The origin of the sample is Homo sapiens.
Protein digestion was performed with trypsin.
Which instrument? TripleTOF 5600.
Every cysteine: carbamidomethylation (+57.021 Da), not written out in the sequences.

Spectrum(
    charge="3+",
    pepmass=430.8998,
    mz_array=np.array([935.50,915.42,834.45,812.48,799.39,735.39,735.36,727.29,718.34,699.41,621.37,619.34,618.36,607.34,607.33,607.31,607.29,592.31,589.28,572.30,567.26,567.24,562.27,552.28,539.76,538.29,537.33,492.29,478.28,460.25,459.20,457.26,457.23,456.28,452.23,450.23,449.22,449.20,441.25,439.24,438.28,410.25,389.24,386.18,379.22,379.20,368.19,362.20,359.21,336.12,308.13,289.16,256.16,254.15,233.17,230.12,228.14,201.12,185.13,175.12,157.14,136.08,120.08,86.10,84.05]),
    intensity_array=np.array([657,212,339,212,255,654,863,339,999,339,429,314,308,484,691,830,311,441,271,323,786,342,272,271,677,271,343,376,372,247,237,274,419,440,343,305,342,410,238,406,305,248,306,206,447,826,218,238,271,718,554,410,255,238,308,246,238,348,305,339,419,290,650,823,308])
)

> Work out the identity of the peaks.
379.20 y3 +FGR, 492.29 y4 +L, 607.33 y5 +D, 735.39 y6 +Q, 368.19 y6^2, 834.45 y7 +V, 935.50 y8 +T, 457.23 b4, 799.39 b7 +VQD, 439.24 b4-H2O, 538.29 b5-H2O, 120.08 F immonium

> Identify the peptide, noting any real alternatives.
VQQTVQDLFGR, 0.99